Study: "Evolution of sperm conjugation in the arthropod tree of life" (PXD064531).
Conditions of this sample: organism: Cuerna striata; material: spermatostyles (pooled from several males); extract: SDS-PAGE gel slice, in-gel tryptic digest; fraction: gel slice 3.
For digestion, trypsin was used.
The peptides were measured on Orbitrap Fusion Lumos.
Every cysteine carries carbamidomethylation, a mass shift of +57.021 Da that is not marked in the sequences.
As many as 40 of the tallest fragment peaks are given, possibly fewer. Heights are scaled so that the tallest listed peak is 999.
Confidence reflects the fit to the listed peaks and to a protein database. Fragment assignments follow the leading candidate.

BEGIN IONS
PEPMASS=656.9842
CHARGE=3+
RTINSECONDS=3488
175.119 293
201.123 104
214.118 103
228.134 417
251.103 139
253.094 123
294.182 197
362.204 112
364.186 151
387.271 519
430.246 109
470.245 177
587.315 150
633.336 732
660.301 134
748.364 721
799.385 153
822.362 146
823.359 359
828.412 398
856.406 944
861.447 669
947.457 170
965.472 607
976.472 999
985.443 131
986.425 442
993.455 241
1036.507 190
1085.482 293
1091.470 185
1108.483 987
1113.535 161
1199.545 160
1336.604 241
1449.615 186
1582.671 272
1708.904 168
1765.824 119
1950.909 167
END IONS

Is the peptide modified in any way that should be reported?
No modifications to list.

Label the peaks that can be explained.
  175.119 y1
  387.271 y3
  633.336 y5
  748.364 y6
  861.447 y7
  976.472 y8
  1113.535 y9
  470.245 b4
  799.385 b7
  856.406 b8
  993.455 b9
  1108.483 b10
  1336.604 b12
  1582.671 b14
  1765.824 y15-H2O
  947.457 y16-H2O²⁺
  1091.470 b10-NH3
  1449.615 b13-H2O
  828.412 a8
  965.472 a9
  253.094 internal HD

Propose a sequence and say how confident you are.
GQQRPMTGHDIDMDLVR [confident, 99%]